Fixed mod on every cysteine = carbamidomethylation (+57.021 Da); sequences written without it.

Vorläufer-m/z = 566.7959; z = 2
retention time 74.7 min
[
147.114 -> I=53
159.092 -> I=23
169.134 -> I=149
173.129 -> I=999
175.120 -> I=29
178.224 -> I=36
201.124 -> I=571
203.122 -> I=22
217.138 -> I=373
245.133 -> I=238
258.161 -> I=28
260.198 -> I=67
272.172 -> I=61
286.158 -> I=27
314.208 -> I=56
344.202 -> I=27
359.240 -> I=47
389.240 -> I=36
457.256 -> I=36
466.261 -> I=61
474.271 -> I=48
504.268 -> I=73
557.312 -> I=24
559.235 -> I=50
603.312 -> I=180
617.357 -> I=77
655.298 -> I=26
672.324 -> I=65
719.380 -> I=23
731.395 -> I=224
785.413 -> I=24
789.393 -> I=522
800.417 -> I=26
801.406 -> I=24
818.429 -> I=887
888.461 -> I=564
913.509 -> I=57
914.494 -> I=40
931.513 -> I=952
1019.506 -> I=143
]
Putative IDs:
#1 IMVWEDLAR	99%
Modifications: none; Precursor mass error: +2.3 ppm; Intensity explained: 32%; Cleavages seen: 7 of 8; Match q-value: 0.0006; From protein: LOC72520 protein (LOC72520, Q811J2); Neutral mass: 1131.577 Da; Stretches of unproven order: L7-A8
Matched peaks:
159.092,W immonium
175.120,y1+
217.138,a2+
245.133,b2+
344.202,b3+
359.240,y3+
474.271,y4+
603.312,y5+
789.393,y6+
888.461,y7+
1019.506,y8+

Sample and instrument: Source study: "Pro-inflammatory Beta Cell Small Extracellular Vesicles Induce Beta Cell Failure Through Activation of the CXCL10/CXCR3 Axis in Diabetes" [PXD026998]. This sample is of Mus musculus origin. Recorded for this sample: strain: MIN6; material: small extracellular vesicles from beta cells. Proteins were cut into peptides with trypsin. MS/MS on Orbitrap Fusion Lumos, fragmentation by HCD.